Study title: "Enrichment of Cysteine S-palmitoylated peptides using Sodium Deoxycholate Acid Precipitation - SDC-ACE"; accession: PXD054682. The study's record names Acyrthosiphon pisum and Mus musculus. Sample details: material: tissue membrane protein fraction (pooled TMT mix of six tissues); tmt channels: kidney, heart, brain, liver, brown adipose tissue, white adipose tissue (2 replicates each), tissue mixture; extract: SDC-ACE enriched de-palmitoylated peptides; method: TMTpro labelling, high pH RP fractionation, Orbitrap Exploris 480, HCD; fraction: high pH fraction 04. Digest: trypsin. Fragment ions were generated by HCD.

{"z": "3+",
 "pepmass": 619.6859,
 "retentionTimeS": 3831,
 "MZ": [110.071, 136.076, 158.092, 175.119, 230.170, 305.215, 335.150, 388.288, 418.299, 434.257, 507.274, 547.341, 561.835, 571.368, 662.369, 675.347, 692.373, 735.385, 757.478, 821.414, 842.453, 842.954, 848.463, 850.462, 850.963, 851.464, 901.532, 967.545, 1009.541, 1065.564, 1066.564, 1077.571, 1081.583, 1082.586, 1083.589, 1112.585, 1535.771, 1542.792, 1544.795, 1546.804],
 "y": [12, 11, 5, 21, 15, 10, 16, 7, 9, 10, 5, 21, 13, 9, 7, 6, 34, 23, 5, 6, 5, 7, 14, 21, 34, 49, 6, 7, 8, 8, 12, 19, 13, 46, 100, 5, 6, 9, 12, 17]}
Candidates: {"(+304.21)-EVSDLIK(+304.21)EC(+57.02)R": "99%"}
Elemental formula: C67[13C]14H139N17[15N]4O25S | Theoretical neutral mass: 1856.0323 Da | Precursor error: +1.9 ppm | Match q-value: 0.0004 | Protein match: MKIAA0225 protein (Nup205, Q6ZQG1) | Species: Mus musculus | Observed mass: 1856.036 Da | Residues whose order the peaks leave open: V2-D4, I6-E8
Explained peaks:
y_1-NH3 158.09
y_1 175.12
cleaved tag 305.22
y_2 335.15
b_1 434.26
y_6++ 561.84
b_4 735.39
b_5 848.46
Probably mixed in: (+304.21)-LEPLGSYR (2+), giving b_2 547.34, y_6 692.37, b_4 757.48, y_7 821.41, b_6 901.53